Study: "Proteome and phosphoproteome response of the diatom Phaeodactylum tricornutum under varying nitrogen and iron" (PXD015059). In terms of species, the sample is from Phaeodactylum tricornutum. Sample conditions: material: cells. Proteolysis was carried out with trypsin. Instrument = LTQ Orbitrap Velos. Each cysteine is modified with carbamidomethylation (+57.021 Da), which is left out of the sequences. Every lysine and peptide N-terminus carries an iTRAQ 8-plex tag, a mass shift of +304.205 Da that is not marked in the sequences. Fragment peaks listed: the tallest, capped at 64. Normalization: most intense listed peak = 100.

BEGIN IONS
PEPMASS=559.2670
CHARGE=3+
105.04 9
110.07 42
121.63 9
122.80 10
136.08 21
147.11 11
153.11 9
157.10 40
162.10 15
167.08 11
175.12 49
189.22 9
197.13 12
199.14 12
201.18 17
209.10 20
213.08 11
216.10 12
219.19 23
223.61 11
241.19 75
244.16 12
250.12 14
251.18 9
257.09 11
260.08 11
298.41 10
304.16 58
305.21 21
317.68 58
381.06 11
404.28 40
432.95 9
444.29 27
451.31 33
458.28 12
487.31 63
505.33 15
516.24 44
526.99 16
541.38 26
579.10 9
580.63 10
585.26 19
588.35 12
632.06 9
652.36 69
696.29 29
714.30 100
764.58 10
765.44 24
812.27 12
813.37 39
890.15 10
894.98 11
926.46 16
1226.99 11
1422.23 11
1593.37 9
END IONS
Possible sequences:
  VTM[Oxidation]LVES[Phospho]PDER [confident]
Modified residues: oxidation on M3 and phosphorylation on S7; Molecular formula: C60[13C]7H115N17[15N]O27PS; From protein: Uncharacterized protein (PHATRDRAFT_49302, B7GA55); Residues: 1300-1310; Observed mass: 1674.779 Da
Marked peaks:
175.12 → y1
304.16 → y2
516.24 → y4
812.27 → y6
404.28 → b1
505.33 → b2
652.36 → b3
765.44 → b4
585.26 → y5-H3PO4
714.30 → y6-H3PO4
813.37 → y7-H3PO4
926.46 → y8-H3PO4
487.31 → b2-H2O
305.21 → cleaved tag